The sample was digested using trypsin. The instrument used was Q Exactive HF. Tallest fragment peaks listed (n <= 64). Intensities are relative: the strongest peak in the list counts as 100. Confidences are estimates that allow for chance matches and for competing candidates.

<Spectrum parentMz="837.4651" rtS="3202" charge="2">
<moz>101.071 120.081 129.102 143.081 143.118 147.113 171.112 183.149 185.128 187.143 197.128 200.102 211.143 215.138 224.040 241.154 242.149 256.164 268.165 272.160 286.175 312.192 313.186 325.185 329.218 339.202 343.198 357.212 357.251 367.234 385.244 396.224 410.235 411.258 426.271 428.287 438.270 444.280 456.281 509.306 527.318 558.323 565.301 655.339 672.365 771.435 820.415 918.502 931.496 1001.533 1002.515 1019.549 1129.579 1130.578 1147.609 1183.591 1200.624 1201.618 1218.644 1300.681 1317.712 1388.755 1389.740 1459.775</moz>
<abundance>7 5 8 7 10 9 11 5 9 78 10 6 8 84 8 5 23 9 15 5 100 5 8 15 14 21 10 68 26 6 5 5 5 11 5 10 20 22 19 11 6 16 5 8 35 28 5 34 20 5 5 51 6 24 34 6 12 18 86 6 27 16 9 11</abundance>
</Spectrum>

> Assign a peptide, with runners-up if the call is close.
TLAAVAQTFVNNSPLK (firm, 99%)

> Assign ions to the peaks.
147.113 = y1 | 357.251 = y3 | 444.280 = y4 | 558.323 = y5 | 672.365 = y6 | 771.435 = y7 | 918.502 = y8 | 1019.549 = y9 | 1147.609 = y10 | 1218.644 = y11 | 1317.712 = y12 | 1388.755 = y13 | 1459.775 = y14 | 215.138 = b2 | 286.175 = b3 | 357.212 = b4 | 456.281 = b5 | 527.318 = b6 | 129.102 = y1-H2O | 426.271 = y4-H2O | 655.339 = y6-NH3 | 1001.533 = y9-H2O | 1002.515 = y9-NH3 | 1130.578 = y10-NH3 | 565.301 = y10-H2O^2 | 1200.624 = y11-H2O | 1201.618 = y11-NH3 | 1300.681 = y12-NH3 | 197.128 = b2-H2O | 268.165 = b3-H2O | 339.202 = b4-H2O | 438.270 = b5-H2O | 509.306 = b6-H2O | 187.143 = a2 | 329.218 = a4 | 428.287 = a5 | 143.081 = internal AA | 143.118 = internal AV-CO | 171.112 = internal AV | 183.149 = internal PL-CO | 185.128 = internal LA | 200.102 = internal AQ | 211.143 = internal PL | 242.149 = internal AAV | 256.164 = internal LAA | 313.186 = internal AAVA | 101.071 = immonium Q | 120.081 = immonium F

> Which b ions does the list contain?
b2, b3, b4, b5 and b6.

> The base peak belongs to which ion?
The ion b3 accounts for m/z 286.175: the first 3 residues (TLA), charge 1+.

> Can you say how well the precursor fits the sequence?
The deviation from the calculated m/z of 837.4647 is +0.5 ppm.

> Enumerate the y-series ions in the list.
y1, y3, y4, y5, y6, y7, y8, y9, y10, y11, y12, y13 and y14.